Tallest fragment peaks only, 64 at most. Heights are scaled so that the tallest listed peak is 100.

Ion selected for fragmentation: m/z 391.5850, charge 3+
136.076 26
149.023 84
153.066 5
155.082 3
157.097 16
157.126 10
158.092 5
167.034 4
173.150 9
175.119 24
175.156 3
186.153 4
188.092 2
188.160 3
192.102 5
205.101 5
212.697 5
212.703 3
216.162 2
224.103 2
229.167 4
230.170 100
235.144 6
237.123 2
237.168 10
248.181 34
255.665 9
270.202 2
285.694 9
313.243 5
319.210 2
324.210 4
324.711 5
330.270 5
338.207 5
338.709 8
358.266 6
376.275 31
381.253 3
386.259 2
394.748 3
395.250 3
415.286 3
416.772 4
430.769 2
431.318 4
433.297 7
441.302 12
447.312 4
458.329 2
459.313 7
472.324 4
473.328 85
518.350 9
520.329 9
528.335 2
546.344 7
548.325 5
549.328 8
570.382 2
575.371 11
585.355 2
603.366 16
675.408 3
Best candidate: K[TMT6plex]TSGPPK[TMT6plex] (confidence 0.50)
Measured neutral mass: 1171.733 Da
What each peak is:
230.170,cleaved tag
473.328,y2
376.275,y1
603.366,b4
441.302,b2-H2O
575.371,a4
237.168,y2²⁺
518.350,a3
285.694,y3²⁺
459.313,b2
546.344,b3
358.266,y1-H2O
330.270,a1
431.318,a2
570.382,y3
528.335,b3-H2O
585.355,b4-H2O

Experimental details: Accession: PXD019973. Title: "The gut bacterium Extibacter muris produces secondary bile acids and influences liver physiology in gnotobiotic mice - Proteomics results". The sample comes from Mus musculus. Experimental condition: material: liver. The proteins were cleaved with trypsin. The data come from Q Exactive HF.